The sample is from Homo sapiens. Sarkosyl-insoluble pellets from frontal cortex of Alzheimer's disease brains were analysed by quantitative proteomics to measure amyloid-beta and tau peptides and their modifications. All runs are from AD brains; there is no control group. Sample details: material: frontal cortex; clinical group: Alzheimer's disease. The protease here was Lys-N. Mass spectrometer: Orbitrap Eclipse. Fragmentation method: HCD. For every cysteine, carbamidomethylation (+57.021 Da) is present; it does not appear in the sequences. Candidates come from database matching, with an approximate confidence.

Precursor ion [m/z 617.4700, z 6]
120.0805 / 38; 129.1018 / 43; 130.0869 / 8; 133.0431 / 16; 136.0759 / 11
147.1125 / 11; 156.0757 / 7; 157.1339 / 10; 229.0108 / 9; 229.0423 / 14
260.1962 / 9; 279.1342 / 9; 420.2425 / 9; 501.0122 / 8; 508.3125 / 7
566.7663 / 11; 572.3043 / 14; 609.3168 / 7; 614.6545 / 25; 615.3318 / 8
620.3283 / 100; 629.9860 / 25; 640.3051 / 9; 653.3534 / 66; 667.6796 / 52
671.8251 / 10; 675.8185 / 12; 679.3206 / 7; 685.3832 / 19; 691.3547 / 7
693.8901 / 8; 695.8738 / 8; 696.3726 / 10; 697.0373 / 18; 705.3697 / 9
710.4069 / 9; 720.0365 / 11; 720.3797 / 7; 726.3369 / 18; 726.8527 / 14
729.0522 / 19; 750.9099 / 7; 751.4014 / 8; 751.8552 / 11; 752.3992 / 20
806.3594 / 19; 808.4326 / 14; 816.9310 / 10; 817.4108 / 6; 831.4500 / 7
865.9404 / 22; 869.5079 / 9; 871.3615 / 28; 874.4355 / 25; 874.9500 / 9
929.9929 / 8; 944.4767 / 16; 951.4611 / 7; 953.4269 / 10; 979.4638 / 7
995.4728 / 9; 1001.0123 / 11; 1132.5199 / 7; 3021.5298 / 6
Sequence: KDDNPNLPRLVRPEVDVMCTAFHDNEETFLK
Match probability: 90%
PTMs: only the fixed ones
Chemical formula: C160H251N45O52S2
Calculated monoisotopic mass: 3698.7821 Da
Precursor mass error: -1.6 ppm
Backbone bonds with an ion: 11 of 30
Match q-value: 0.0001
Assignments:
F immonium	120.0805
y(1)-H2O	129.1018
y(1)-NH3	130.0869
C(cam) immonium	133.0431
y(1)	147.1125
y(2)	260.1962
y(4)	508.3125
y(9)++	566.7663
b(16)+++	620.3283
y(10)++	640.3051
b(17)+++	653.3534
y(11)++	675.8185
b(18)+++	697.0373
y(12)++	726.3369
y(13)++	806.3594
b(16)++	929.9929
y(8)	995.4728
y(9)	1132.5199